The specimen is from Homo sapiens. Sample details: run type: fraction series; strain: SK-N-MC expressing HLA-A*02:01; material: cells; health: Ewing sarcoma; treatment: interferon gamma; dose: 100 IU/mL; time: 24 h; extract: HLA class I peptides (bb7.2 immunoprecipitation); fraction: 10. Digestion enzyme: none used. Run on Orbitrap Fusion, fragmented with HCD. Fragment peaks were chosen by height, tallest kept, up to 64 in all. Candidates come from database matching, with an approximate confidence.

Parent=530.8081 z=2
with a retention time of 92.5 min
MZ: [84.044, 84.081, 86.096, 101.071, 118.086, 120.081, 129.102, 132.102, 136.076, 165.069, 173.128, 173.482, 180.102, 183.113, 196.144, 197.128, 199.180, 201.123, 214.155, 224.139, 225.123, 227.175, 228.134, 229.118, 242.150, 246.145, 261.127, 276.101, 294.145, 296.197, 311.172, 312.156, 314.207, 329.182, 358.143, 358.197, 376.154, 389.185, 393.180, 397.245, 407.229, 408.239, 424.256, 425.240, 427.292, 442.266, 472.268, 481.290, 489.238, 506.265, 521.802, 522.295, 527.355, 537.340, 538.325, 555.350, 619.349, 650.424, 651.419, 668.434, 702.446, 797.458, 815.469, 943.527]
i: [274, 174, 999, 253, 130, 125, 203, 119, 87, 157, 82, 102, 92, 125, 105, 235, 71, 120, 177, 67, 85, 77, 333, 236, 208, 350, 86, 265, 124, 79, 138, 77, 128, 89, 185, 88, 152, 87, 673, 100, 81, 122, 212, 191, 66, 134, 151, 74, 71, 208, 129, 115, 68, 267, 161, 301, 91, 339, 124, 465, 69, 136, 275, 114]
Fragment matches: 118.086 = y1 +V; 246.145 = y2 +Q; 393.180 = y3 +M(ox); 506.265 = y4 +I; 619.349 = y5 +L; 242.150 = b2 +QL; 329.182 = b3 +S; 442.266 = b4 +L; 555.350 = b5 +L; 668.434 = b6 +I; 815.469 = b7 +M(ox); 943.527 = b8 +Q; 228.134 = y2-18; 229.118 = y2-17; 376.154 = y3-17; 489.238 = y4-17; 224.139 = b2-18; 225.123 = b2-17; 311.172 = b3-18; 312.156 = b3-17; 424.256 = b4-18; 425.240 = b4-17; 537.340 = b5-18; 538.325 = b5-17; 650.424 = b6-18; 797.458 = b7-18; 101.071 = a1; 214.155 = a2; 527.355 = a5; 521.802 = p-18(2+); 522.295 = p-17(2+); 173.128 = int(LS-28); 183.113 = int(LS-18); 199.180 = int(LL-28); 201.123 = int(LS); 227.175 = int(LL); 261.127 = int(IM(ox)); 276.101 = int(M(ox)Q); 296.197 = int(LSL-18); 314.207 = int(LSL); 389.185 = int(IM(ox)Q); 427.292 = int(LSLL); 84.044 = immonium Q-17; 86.096 = immonium L/I
Shortlist:
  QLSLLIM(ox)QV - 99%
Elemental formula: C47H85N11O14S
Explained intensity: 78%
Cleavages seen: 7 of 8
Organism: Homo sapiens
Measured neutral mass: 1059.602 Da
Stretches of unproven order: Q1-L2